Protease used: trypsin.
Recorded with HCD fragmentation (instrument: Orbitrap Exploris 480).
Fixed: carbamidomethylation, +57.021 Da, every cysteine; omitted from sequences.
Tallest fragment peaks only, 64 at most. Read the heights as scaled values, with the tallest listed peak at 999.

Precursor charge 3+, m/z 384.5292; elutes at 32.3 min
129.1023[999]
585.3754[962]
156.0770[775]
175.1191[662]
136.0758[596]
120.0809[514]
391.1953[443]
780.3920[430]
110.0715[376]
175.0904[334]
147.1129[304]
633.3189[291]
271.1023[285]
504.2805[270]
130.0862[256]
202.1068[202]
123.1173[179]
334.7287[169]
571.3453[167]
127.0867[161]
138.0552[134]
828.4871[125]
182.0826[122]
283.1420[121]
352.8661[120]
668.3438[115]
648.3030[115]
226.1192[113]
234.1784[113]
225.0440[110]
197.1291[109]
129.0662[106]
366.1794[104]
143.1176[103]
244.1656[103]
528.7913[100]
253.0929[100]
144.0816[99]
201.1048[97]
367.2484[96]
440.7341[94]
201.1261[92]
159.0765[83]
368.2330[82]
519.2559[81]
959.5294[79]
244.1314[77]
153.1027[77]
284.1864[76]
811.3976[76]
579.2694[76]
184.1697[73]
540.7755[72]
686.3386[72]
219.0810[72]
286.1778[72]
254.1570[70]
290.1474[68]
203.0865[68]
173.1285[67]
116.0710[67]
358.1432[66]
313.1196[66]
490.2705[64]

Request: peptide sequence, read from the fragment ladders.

Charge 3+ and m/z 384.5292 put the neutral mass of the precursor at 1150.566 Da.

The y-ion series, read from the C-terminus, with a start of 19.018 (water plus a proton):
y1 175.1191: +156.1013 = R
y2 290.1474: +115.0283 = D
y3 391.1953: +101.0479 = T
y4 504.2805: +113.0852 = L/I
y5 633.3189: +129.0384 = E
y6 780.3920: +147.0731 = F
Subtract the last y ion from the whole peptide (MH+): 371.18 = a gap (residues unknown)

Reading the b ions from the N-terminus, with a proton (1.007) as the start:
b ion 129.0662: +128.0589 = perhaps Q, or A + G (order unknown)
b ion 519.2559: +390.1897 = a gap (residues unknown)
b ion 648.3030: +129.0471 = E

The complement of y 780.3920 lies 243.12 from b 129.0662: perhaps D + K, or R + S (order unknown)

Combined: (128.0589 Da)(243.12 Da)FELTDR. These steps give only the mass of each gap. Read L as L or I.

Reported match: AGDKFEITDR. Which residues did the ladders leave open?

Gap 128.0589 -> AG (128.059)
Gap 243.12 -> DK (243.122)
Total: 1150.562 Da calculated, 1150.566 Da from the precursor.

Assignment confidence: 99%
Peak annotations:
| m/z | ion |
|---|---|
| 120.0809 | imm. F |
| 129.0662 | b2 |
| 175.1191 | y1 |
| 244.1314 | y4-NH3 2+ |
| 290.1474 | y2 |
| 391.1953 | y3 |
| 504.2805 | y4 |
| 519.2559 | b5 |
| 540.7755 | y9 2+ |
| 633.3189 | y5 |
| 648.3030 | b6 |
| 780.3920 | y6 |